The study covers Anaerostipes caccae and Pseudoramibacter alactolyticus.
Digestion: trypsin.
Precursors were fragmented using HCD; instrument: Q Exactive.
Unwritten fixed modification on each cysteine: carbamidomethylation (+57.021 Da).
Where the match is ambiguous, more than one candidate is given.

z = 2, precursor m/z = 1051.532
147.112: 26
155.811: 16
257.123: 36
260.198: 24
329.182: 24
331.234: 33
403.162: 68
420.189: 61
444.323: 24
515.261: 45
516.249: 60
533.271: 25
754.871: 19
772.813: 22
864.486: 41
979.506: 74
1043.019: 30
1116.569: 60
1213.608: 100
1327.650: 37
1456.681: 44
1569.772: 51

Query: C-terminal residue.
Lysine, i.e. K.

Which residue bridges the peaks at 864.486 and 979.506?
The gap amounts to 115.020; the matching residue is asparagine (N) with deamidation at residue mass 115.027.

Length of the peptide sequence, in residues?
18 residues in total.

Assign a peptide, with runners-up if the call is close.
QQYLIENPHN(deam)GEAYLAIK - almost certain

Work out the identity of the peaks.
y1+ 147.112, b2+ 257.123, y2+ 260.198, y3+ 331.234, b3-NH3+ 403.162, b3+ 420.189, y4+ 444.323, b4-H2O+ 515.261, b4-NH3+ 516.249, b4+ 533.271, y8+ 864.486, y9+ 979.506, parent-NH3++ 1043.019, y10+ 1116.569, y11+ 1213.608, y12+ 1327.650, y13+ 1456.681, y14+ 1569.772

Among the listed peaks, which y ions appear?
y1, y2, y3, y4, y8, y9, y10, y11, y12, y13 and y14.